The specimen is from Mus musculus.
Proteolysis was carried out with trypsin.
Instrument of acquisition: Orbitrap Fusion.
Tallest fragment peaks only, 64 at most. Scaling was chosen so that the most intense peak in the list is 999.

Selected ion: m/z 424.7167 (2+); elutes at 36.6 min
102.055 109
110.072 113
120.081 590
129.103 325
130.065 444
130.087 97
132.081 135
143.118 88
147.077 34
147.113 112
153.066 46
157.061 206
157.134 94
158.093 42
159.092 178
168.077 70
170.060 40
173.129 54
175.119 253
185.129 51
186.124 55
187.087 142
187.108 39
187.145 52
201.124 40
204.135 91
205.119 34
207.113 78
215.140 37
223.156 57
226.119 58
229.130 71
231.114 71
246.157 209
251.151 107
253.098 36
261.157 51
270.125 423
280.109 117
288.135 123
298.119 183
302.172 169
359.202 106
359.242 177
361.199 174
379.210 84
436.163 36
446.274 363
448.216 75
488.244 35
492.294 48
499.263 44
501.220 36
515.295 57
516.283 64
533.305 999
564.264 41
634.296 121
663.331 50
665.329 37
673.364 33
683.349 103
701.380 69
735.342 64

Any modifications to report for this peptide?
Modifications to report: none.

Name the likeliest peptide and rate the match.
EWSSLAR
P(correct): 99%

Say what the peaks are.
a1 = 102.055, y1-NH3 = 158.093, imm(W) = 159.092, y1 = 175.119, y2-NH3 = 229.130, y2 = 246.157, a2 = 288.135, b2-H2O = 298.119, y3 = 359.242, y4 = 446.274, y5-H2O = 515.295, y5-NH3 = 516.283, y5 = 533.305, y6-H2O = 701.380

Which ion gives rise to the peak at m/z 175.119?
You are looking at y1 at m/z 175.119, which corresponds to the last residue (R), charge 1+.

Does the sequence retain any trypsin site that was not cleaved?
Zero.

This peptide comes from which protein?
AMP deaminase 3 (Ampd3, O08739), residues 448 to 454.

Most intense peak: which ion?
That peak, m/z 533.305, is y5: the last 5 residues (SSLAR), charge 1+.